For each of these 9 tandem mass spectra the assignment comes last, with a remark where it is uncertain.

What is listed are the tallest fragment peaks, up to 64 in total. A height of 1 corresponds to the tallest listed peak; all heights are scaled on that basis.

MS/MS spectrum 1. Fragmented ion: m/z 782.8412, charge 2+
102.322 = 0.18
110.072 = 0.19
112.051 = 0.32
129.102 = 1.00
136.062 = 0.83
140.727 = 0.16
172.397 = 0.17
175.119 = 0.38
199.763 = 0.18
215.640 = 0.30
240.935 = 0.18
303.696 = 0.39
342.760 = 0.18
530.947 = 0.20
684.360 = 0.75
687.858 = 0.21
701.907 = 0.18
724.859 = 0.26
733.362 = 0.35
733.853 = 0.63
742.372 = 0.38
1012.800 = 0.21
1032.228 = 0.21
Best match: no confident match
Neutral mass: 1563.668 Da

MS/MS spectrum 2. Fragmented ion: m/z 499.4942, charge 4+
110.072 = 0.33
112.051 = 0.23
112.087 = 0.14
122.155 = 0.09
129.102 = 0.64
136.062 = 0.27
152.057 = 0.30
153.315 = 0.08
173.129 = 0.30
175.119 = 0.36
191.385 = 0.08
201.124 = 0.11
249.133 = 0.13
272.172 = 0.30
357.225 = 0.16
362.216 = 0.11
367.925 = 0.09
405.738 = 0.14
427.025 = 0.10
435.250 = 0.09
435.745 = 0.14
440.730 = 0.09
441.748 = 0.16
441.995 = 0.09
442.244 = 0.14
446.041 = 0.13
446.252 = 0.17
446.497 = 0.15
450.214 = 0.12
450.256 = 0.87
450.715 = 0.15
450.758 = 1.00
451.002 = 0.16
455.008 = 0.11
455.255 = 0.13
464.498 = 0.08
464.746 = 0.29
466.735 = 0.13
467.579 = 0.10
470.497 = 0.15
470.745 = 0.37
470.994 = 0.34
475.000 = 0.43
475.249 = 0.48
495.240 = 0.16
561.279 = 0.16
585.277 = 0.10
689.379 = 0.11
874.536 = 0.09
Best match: no peptide assigned
Neutral mass: 1993.948 Da

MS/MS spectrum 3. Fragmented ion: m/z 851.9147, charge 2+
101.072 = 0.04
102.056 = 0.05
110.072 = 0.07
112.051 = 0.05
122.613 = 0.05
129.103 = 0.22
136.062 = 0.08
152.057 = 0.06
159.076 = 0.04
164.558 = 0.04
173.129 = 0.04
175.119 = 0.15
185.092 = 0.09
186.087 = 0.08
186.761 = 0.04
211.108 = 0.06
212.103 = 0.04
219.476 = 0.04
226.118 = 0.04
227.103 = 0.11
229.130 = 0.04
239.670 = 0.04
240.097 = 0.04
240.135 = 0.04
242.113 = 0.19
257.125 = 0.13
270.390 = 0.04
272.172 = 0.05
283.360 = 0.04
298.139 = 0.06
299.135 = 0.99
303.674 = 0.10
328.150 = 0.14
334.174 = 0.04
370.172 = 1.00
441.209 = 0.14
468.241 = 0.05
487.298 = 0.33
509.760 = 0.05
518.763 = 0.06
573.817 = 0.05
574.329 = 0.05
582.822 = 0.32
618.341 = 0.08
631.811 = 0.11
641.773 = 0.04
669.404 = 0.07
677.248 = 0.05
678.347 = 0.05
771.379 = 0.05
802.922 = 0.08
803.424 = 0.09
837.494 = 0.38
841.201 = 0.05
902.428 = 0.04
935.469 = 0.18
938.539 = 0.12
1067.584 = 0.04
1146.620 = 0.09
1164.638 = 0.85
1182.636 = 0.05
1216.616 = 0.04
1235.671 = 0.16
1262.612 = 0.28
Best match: unidentified
Neutral mass: 1701.815 Da

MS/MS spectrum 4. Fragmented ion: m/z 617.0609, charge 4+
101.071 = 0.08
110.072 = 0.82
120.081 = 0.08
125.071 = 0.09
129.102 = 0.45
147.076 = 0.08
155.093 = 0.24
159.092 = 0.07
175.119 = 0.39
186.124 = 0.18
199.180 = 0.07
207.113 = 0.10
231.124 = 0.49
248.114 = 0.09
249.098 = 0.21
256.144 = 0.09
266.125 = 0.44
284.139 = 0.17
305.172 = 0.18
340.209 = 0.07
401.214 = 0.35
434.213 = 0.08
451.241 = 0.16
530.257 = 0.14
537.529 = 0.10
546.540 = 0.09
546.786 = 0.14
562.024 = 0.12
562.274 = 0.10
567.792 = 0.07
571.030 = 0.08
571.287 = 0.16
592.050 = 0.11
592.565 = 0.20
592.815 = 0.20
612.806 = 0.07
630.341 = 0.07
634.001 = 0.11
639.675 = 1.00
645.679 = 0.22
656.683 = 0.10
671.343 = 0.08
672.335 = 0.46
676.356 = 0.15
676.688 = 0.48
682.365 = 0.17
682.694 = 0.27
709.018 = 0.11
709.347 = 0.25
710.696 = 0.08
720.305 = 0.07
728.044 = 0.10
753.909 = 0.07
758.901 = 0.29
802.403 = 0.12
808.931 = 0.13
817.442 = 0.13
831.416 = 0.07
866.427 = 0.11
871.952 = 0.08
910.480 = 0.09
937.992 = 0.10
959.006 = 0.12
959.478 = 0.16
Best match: no confident match
Neutral mass: 2464.214 Da

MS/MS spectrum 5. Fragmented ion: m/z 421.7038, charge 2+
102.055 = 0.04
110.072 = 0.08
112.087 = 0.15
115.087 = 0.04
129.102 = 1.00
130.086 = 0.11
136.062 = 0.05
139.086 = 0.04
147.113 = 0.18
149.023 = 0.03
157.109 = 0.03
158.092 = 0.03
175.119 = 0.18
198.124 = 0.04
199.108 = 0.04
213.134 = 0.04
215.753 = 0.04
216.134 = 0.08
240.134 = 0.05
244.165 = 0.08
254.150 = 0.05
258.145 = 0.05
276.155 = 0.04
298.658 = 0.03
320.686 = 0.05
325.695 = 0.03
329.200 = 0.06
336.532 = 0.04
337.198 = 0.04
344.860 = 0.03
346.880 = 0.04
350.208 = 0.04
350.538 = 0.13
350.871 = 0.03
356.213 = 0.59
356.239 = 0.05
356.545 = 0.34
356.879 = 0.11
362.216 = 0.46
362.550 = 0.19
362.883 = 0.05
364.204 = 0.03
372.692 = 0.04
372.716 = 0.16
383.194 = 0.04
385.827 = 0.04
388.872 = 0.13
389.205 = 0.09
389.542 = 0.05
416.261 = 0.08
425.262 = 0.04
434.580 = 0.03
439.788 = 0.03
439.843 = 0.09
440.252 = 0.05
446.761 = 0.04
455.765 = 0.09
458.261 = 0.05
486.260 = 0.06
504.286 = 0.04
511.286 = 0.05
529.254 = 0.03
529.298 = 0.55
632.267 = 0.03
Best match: no peptide assigned
Neutral mass: 841.393 Da

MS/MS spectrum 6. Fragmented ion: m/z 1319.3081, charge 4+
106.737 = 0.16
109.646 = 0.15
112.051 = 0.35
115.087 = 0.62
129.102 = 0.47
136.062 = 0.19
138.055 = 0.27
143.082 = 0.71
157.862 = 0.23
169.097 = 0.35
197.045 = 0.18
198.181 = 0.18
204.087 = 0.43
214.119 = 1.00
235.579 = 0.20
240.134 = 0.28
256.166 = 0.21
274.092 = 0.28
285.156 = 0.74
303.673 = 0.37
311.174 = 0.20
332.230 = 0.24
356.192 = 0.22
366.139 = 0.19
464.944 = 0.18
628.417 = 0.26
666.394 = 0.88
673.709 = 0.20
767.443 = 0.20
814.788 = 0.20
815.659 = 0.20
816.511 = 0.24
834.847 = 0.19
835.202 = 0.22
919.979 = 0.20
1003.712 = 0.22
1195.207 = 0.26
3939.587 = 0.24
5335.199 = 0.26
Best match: unknown
Neutral mass: 5273.203 Da

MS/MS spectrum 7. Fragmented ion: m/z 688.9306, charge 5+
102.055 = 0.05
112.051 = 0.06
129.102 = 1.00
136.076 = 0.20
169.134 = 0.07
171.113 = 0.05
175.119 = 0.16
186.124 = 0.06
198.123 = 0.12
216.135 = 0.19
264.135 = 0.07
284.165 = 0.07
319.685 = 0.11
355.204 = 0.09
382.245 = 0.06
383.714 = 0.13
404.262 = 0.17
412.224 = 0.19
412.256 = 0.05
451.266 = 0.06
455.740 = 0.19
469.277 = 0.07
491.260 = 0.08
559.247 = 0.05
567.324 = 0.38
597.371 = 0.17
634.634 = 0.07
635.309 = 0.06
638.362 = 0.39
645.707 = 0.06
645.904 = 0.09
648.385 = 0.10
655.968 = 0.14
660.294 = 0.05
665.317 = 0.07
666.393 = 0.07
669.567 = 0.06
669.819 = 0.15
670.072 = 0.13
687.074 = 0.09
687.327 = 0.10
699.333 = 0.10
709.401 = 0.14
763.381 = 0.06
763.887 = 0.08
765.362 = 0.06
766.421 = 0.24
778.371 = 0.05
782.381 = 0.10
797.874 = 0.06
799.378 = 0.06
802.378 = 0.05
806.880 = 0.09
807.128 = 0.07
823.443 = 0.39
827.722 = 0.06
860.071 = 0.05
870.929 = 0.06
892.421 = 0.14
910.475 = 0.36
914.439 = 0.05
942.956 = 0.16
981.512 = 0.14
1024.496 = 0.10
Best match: no reliable match
Neutral mass: 3439.617 Da

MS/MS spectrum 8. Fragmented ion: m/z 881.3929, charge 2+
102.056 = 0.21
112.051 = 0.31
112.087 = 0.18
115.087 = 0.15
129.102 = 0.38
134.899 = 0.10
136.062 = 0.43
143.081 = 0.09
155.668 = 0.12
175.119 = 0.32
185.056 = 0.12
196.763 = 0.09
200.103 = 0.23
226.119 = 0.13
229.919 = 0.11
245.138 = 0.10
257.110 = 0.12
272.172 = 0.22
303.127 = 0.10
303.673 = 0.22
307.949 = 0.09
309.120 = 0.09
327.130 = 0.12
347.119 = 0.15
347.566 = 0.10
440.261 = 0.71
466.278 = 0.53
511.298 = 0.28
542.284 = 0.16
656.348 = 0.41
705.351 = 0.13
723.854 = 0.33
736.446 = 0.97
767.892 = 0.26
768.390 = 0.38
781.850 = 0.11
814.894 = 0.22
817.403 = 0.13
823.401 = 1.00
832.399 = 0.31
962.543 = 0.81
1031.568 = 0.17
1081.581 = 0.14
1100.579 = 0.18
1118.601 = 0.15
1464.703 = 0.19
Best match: AQSGSDSS[Phospho]PEPKAPAPR [90%]; or AQSGSDS[Phospho]SPEPKAPAPR [5%]
These differ only in where the modification sits.
Theoretical neutral mass: 1760.7731 Da; Explained intensity: 43%; Neutral mass: 1760.771 Da
Peaks accounted for under the best match: 736.45 y7+; 962.54 y9+; 440.26 y4+; 175.12 y1+; 832.40 parent-H3PO4++; 511.30 y5+; 200.10 b2+; 272.17 y2+; 102.06 imm E; 1464.70 y15-H3PO4+; 112.09 imm R-NH3; 1031.57 y10-H3PO4+; 347.12 int. SGSD; 1118.60 y11-H3PO4+; 327.13 b4-NH3+; 781.85 y15++

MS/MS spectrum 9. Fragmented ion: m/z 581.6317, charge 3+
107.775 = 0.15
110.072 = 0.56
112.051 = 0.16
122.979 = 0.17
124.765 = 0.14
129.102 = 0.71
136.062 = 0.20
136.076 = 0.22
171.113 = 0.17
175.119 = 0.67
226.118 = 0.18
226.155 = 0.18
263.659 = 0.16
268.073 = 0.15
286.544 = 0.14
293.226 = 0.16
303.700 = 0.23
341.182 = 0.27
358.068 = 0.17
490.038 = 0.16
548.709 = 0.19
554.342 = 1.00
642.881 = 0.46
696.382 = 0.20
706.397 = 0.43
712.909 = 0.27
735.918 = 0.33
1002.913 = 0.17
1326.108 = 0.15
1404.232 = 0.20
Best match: no confident match
Neutral mass: 1741.873 Da

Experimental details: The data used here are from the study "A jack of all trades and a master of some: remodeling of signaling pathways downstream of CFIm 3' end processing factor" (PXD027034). Species sampled: Homo sapiens. What were the spectra measured on? Q Exactive HF.